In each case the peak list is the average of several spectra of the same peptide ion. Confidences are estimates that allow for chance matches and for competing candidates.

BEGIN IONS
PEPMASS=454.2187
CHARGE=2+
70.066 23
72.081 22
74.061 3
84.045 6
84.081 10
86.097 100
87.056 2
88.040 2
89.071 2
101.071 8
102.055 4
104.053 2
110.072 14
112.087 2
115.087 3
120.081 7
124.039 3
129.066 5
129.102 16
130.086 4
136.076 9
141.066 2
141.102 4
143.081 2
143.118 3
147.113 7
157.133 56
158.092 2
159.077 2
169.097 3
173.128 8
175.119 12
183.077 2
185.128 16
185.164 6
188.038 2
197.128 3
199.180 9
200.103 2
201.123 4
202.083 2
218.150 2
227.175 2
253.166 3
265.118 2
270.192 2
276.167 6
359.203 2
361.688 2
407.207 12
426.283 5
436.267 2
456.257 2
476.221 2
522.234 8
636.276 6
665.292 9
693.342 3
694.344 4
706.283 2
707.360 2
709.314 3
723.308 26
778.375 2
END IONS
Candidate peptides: {"ALSNN(deam)MTR": "very strong, 98%"}
Modified residues: deamidation on N5; Calculated mass: 906.4229 Da; Bonds covered: 6 of 7; Protein: Probable transcriptional regulatory protein YebC (yebC, P0A8A0); Species: Escherichia coli; Order not fixed by the main ion series: A1-L2
Peak labels: 86.097 -> immonium L/I, 157.133 -> a2, 723.308 -> y6, 185.128 -> b2, 175.119 -> y1, 407.207 -> y3, 522.234 -> y4, 173.128 -> LS-CO internal, 636.276 -> y5, 276.167 -> y2, 201.123 -> LS internal, 74.061 -> immonium T, 112.087 -> immonium R-NH3, 87.056 -> immonium N, 706.283 -> y6-NH3, 202.083 -> SN internal, 158.092 -> y1-NH3, 104.053 -> immonium M

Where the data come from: Sample organism: Escherichia coli. MS/MS fragmentation: HCD.